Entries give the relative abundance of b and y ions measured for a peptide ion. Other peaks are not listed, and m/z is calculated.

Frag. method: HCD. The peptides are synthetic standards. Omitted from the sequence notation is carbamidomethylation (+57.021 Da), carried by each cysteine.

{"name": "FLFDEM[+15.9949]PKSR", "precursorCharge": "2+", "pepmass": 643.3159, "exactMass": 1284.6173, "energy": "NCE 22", "mz": [175.119, 261.160, 262.151, 382.192, 408.228, 439.705, 487.299, 513.240, 523.255, 569.782, 652.298, 763.377, 799.333, 878.404, 1024.481, 1025.472, 1111.513], "intensity": [35, 404, 88, 35, 88, 35, 246, 1000, 123, 246, 70, 175, 70, 228, 18, 474, 35], "assignment": ["y1", "b2", "y2", "y6 2+", "b3", "y7 2+", "y4", "y8 2+", "b4", "y9 2+", "b5", "y6", "b6", "y7", "b8", "y8", "b9"]}

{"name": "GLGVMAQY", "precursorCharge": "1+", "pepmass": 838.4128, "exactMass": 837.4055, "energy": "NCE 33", "mz": [171.113, 182.081, 228.134, 310.140, 327.203, 381.177, 458.243, 512.217, 529.280, 657.339], "intensity": [200, 110, 1000, 600, 720, 190, 250, 150, 260, 110], "assignment": ["b2", "y1", "b3", "y2", "b4", "y3", "b5", "y4", "b6", "b7"]}

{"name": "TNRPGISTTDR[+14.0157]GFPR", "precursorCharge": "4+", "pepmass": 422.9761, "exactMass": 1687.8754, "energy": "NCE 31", "mz": [175.119, 186.603, 216.098, 263.640, 272.172, 323.693, 372.199, 381.206, 405.214, 431.730, 439.902, 464.746, 473.244, 476.262, 482.254, 491.936, 525.770, 526.273, 529.950, 582.312, 610.823, 639.357, 659.349, 726.389], "intensity": [40, 10, 10, 30, 30, 280, 100, 110, 10, 260, 40, 10, 10, 60, 360, 190, 1000, 790, 840, 30, 100, 70, 210, 10], "assignment": ["y1", "b3 2+", "b2", "b5 2+", "y2", "y5 2+", "b3", "y6 2+", "b11 3+", "y7 2+", "y12 3+", "b9 2+", "b13 3+", "y4", "y8 2+", "y13 3+", "y9 2+", "b5", "y14 3+", "y10 2+", "y11 2+", "b6", "y12 2+", "b7"]}

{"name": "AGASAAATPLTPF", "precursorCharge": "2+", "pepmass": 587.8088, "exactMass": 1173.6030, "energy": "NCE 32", "mz": [129.066, 166.086, 200.103, 263.139, 287.135, 358.172, 364.187, 429.209, 500.246, 574.324, 601.294, 811.431, 912.479], "intensity": [20, 140, 10, 1000, 20, 40, 70, 50, 40, 40, 50, 20, 20], "assignment": ["b2", "y1", "b3", "y2", "b4", "b5", "y3", "b6", "b7", "y5", "b8", "b10", "b11"]}

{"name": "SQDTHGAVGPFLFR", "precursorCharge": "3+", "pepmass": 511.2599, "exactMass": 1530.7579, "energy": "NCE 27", "mz": [175.119, 216.098, 291.674, 313.630, 322.187, 331.125, 340.200, 349.149, 368.711, 398.683, 418.245, 427.194, 435.271, 475.720, 550.804, 569.231, 582.340, 601.327, 626.253, 658.841, 679.393, 697.290, 722.870, 736.414, 796.358, 835.482, 853.380, 906.520, 963.541, 1097.501], "intensity": [60, 250, 20, 20, 190, 20, 1000, 150, 370, 50, 40, 60, 440, 40, 250, 40, 650, 150, 50, 990, 580, 450, 60, 900, 320, 220, 440, 80, 250, 20], "assignment": ["y1", "b2", "y4 2+", "b6 2+", "y2", "b3", "y5 2+", "b7 2+", "y6 2+", "b8 2+", "y7 2+", "b9 2+", "y3", "b10 2+", "y10 2+", "b5", "y4", "y11 2+", "b6", "y12 2+", "y5", "b7", "y13 2+", "y6", "b8", "y7", "b9", "y8", "y9", "b11"]}